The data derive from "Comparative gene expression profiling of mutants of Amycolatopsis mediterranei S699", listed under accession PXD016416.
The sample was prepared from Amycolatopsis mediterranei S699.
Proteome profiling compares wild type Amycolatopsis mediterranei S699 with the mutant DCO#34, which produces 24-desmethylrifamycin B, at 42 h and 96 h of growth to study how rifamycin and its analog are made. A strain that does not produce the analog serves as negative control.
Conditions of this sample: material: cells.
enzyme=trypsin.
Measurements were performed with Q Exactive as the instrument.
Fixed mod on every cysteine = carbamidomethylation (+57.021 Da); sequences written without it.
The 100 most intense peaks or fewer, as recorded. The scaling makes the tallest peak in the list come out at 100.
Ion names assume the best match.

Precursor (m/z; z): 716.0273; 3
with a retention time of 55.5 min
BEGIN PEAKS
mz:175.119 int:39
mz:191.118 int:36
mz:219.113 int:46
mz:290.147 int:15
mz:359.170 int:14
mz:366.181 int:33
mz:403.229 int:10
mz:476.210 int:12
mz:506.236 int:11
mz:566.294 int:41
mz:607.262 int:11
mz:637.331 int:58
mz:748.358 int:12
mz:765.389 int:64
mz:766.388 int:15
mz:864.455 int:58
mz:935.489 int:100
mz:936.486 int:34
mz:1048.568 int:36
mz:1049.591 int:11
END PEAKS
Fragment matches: y1+ = 175.119 | a2+ = 191.118 | b2+ = 219.113 | y2+ = 290.147 | b3+ = 366.181 | y3+ = 403.229 | b5-H2O+ = 506.236 | y4+ = 566.294 | y5+ = 637.331 | y6-NH3+ = 748.358 | y6+ = 765.389 | y6+ iso1 = 766.388 | y7+ = 864.455 | y8+ = 935.489 | y8+ iso1 = 936.486 | y9+ = 1048.568
Proposed peptide: AFFASAPDAGYIAVQAYLDR
Assignment confidence: 99%
Modified residues: none; Elemental formula: C100H144N24O29; Mass error: +3.2 ppm; Share of listed intensity explained: 93%; Species: Amycolatopsis mediterranei; Stretches of unproven order: A1-F2, A4-Y11